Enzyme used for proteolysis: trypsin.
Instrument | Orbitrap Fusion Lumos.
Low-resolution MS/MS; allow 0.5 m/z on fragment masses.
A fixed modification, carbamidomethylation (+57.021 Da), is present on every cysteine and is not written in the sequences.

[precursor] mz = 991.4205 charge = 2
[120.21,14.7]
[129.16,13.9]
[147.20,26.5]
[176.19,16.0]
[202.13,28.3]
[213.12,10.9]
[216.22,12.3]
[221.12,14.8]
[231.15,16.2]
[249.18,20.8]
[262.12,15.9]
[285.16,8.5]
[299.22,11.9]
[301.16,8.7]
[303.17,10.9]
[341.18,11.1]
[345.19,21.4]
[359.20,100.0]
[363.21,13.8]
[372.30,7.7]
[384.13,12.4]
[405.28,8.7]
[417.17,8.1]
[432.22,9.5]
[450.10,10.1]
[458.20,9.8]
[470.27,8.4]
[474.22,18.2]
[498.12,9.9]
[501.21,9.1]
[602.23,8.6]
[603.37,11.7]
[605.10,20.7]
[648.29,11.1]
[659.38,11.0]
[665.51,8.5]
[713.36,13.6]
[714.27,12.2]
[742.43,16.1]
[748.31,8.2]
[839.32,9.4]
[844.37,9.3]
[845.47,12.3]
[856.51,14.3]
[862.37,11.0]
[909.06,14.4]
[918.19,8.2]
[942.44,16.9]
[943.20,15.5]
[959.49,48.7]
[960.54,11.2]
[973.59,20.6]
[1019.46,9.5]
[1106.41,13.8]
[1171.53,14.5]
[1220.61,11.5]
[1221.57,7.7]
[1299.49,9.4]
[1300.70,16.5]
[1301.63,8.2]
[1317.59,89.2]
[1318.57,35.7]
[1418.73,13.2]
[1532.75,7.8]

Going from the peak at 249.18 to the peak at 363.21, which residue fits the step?
Observed 114.03, residue mass 114.04, matched to asparagine (N).

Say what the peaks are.
147.20 is y1 +K, 262.12 is y2 +D, 359.20 is y3 +P, 474.22 is y4 +D, 605.10 is y5 +M, 742.43 is y6 +H, 856.51 is y7 +N, 1019.46 is y8 +Y, 1106.41 is y9 +S, 1220.61 is y10 +N, 1317.59 is y11 +P, 659.38 is y11++, 1418.73 is y12 +T, 1532.75 is y13 +N, 249.18 is b2 +FT, 363.21 is b3 +N, 450.10 is b4 +S, 665.51 is b6 +NT, 129.16 is y1-H2O, 341.18 is y3-H2O, 839.32 is y7-NH3, 1299.49 is y11-H2O, 231.15 is b2-H2O, 345.19 is b3-H2O, 432.22 is b4-H2O, 648.29 is b6-NH3, 221.12 is a2, 1221.57 is y10 13C, 1318.57 is y11 13C

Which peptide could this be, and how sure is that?
  FTNSNTPNSYNHMDPDK	confident, 99%

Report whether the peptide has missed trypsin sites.
No site was missed.